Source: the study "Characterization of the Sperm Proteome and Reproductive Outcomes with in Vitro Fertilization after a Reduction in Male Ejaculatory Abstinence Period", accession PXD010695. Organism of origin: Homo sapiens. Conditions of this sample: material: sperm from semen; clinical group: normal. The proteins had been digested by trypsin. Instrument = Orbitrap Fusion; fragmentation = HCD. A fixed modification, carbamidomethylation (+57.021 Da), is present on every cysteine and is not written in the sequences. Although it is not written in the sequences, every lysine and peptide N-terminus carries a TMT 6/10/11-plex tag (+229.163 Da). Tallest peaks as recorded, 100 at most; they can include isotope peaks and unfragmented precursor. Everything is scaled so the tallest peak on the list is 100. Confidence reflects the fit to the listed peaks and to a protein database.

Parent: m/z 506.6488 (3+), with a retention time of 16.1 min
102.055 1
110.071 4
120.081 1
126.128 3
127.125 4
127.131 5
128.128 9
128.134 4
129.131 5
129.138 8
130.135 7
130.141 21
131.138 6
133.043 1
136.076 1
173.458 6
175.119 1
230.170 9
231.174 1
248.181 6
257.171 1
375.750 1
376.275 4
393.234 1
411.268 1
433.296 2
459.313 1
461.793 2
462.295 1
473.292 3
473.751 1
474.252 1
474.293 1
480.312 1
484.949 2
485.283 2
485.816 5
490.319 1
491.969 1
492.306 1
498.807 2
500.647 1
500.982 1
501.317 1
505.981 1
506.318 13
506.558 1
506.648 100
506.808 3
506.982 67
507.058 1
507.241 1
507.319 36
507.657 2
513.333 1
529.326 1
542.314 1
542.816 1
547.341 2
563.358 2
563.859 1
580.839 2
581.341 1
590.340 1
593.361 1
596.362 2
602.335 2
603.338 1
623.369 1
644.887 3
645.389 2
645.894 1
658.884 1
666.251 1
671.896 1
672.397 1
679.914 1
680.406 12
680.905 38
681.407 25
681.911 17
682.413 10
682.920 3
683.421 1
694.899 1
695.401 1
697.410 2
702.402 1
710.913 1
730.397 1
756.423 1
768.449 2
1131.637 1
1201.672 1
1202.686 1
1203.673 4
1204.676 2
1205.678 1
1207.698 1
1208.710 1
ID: YKATYGK
Confidence: very likely, 90%
Molecular formula: C63[13C]12H119N12[15N]3O17 | Calculated monoisotopic mass: 1516.9222 Da | Precursor error: +1.6 ppm | Share of listed intensity explained: 59% | Bond coverage: 6 of 6 | Protein: Annexin A13 (ANXA13, P27216) | Taxon: Homo sapiens | Neutral mass: 1516.925 Da | Order taken from the database: none
Assigned peaks: 376.28 -> y(1), 433.30 -> y(2), 596.36 -> y(3), 697.41 -> y(4), 768.45 -> y(5), 563.36 -> y(6)^2+, 393.23 -> b(1), 375.75 -> b(2)^2+, 411.27 -> b(3)^2+, 461.79 -> b(4)^2+, 500.65 -> p-18^3+, 506.65 -> p^3+, 136.08 -> immonium Y, 230.17 -> cleaved tag, 126.13 -> tag reporter, 127.13 -> tag reporter, 127.13 -> tag reporter, 128.13 -> tag reporter, 128.13 -> tag reporter, 129.13 -> tag reporter, 129.14 -> tag reporter, 130.14 -> tag reporter, 130.14 -> tag reporter, 131.14 -> tag reporter, 231.17 -> cleaved tag isotope, 462.30 -> b(4)^2+ isotope, 500.98 -> p-18^3+ isotope, 501.32 -> p-18^3+ 2nd isotope, 506.98 -> p^3+ isotope, 507.32 -> p^3+ 2nd isotope, 507.66 -> p^3+ 3rd isotope, 563.86 -> y(6)^2+ isotope